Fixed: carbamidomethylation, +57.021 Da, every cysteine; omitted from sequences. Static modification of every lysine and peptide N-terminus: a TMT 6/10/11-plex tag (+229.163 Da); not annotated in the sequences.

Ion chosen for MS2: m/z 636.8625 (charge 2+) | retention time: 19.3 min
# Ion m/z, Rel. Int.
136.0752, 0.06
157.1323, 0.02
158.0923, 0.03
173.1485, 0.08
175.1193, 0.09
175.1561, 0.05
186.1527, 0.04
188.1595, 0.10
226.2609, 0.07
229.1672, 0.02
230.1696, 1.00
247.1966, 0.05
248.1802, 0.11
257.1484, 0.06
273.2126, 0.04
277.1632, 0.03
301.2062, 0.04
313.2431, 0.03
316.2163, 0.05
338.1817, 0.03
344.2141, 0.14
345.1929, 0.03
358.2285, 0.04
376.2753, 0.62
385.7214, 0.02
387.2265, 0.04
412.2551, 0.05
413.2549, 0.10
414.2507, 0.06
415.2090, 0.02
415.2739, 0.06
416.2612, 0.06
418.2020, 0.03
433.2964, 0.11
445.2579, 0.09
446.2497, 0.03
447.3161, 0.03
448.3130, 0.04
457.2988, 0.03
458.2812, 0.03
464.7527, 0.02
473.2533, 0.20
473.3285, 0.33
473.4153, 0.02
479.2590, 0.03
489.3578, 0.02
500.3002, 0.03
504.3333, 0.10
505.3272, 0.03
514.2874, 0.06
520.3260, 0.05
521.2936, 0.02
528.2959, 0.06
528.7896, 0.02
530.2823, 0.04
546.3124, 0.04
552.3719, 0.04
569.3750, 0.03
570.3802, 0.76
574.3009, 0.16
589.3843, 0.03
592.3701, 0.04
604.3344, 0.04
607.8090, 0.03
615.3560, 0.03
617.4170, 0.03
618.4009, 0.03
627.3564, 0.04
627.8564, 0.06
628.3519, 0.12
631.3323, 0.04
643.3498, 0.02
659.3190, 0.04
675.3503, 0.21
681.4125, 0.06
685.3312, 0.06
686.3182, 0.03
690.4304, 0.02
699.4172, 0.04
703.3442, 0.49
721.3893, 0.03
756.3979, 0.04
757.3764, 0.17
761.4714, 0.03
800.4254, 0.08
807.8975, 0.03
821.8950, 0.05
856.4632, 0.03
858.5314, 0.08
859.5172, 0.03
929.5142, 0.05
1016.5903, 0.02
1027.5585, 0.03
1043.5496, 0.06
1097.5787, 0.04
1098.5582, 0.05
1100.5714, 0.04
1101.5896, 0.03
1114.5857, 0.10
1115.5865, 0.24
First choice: NETEPPK - 99%
Error: -1.8 ppm
Protein match: Ribosome quality control complex subunit NEMF (NEMF, O60524)
Peak assignments:
m/z 376.2753: y1+
m/z 473.3285: y2+
m/z 570.3802: y3+
m/z 699.4172: y4+
m/z 929.5142: y6+
m/z 344.2141: b1+
m/z 473.2533: b2+
m/z 574.3009: b3+
m/z 703.3442: b4+
m/z 552.3719: y3-H2O+
m/z 681.4125: y4-H2O+
m/z 685.3312: b4-H2O+
m/z 686.3182: b4-NH3+
m/z 316.2163: a1+
m/z 445.2579: a2+
m/z 546.3124: a3+
m/z 675.3503: a4+
m/z 627.8564: precursor-H2O++
m/z 628.3519: precursor-NH3++
m/z 230.1696: tag ion

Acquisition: In terms of species, the sample is from Homo sapiens. Experimental condition: strain: SaOS-2; material: osteosarcoma cells; tmt mix: MST4 overexpression and empty vector control, three replicates each. Proteolytic enzyme: trypsin. Acquisition: HCD on Orbitrap Fusion.